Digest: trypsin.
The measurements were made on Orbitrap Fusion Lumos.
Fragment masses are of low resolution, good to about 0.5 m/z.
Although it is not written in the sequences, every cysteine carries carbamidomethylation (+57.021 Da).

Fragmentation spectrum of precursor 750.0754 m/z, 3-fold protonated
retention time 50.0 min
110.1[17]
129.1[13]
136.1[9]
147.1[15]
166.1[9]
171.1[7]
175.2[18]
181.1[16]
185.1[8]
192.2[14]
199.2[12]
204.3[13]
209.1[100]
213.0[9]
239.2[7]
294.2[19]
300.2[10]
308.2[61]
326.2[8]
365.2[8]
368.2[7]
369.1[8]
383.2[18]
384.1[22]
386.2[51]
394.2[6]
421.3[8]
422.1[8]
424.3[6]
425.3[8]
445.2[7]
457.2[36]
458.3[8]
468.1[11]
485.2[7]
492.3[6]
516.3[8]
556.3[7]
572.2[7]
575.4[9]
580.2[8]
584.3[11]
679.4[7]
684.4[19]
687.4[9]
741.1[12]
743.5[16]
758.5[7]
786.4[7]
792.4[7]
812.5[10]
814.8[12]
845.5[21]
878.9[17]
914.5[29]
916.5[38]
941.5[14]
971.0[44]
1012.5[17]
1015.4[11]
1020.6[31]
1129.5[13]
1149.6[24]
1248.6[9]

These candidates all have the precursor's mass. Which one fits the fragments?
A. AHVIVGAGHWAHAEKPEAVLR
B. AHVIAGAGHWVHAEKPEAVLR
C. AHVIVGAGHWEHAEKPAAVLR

Answer: B (AHVIAGAGHWVHAEKPEAVLR).

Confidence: 99%
Peak identities: y1 = 175.2, y4 = 458.3, y5 2+ = 294.2, y6 = 684.4, y7 = 812.5, y8 = 941.5, y9 = 1012.5, y10 = 1149.6, y10 2+ = 575.4, y10 3+ = 384.1, y11 = 1248.6, y14 2+ = 814.8, y16 2+ = 878.9, y17 2+ = 914.5, y18 2+ = 971.0, y19 2+ = 1020.6, b2 = 209.1, b3 = 308.2, b4 = 421.3, b5 = 492.3, y3-H2O = 369.1, a2 = 181.1, immonium H = 110.1